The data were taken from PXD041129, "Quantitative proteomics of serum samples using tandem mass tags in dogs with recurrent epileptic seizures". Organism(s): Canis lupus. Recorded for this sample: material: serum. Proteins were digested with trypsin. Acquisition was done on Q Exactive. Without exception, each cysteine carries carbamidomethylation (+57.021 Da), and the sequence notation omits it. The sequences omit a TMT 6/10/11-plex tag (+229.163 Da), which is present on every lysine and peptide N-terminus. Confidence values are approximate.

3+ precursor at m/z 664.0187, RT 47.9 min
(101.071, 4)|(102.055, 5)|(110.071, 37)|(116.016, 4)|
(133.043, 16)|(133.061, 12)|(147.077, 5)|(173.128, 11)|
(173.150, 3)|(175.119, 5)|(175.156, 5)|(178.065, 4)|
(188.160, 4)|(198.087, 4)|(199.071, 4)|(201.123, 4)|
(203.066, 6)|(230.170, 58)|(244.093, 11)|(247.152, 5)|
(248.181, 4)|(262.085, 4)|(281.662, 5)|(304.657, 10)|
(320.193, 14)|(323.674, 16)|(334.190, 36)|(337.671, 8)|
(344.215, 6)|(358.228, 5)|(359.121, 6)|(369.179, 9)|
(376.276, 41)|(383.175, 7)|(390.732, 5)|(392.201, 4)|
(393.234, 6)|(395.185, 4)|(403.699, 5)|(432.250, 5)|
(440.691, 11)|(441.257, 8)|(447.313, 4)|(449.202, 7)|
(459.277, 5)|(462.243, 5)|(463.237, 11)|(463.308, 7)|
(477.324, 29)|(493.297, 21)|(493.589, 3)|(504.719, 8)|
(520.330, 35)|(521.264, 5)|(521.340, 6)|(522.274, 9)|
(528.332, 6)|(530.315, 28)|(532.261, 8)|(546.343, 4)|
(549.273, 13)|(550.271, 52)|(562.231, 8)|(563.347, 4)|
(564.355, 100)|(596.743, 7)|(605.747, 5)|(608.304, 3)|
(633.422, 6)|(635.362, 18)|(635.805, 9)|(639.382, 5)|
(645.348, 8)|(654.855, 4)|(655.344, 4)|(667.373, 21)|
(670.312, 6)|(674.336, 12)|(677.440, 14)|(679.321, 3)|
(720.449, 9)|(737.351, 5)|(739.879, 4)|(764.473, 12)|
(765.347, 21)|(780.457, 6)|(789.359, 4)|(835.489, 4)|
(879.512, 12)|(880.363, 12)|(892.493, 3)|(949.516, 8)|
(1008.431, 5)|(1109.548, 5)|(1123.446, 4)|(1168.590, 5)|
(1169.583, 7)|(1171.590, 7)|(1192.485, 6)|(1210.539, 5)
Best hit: QTAHITCGGDSIGSK, 0.99
PTMs: only the fixed ones | Elemental formula: C77[13C]8H142N22[15N]2O28S | Calculated mass: 1989.0355 Da | Explained intensity: 34% | Observed mass: 1989.034 Da | Order not fixed by the main ion series: G9-D10
Identified fragments: 376.276 is y1 | 463.308 is y2 | 520.330 is y3 | 720.449 is y5 | 892.493 is y7 | 949.516 is y8 | 1109.548 is y9 | 358.228 is b1 | 459.277 is b2 | 530.315 is b3 | 667.373 is b4 | 334.190 is b4++ | 780.457 is b5 | 390.732 is b5++ | 441.257 is b6++ | 635.805 is b10++ | 679.321 is b11++ | 432.250 is b6-H2O++ | 670.312 is b11-H2O++ | 639.382 is a4 | 101.071 is imm(Q) | 110.071 is imm(H) | 133.043 is imm(C(cam)) | 230.170 is cleaved tag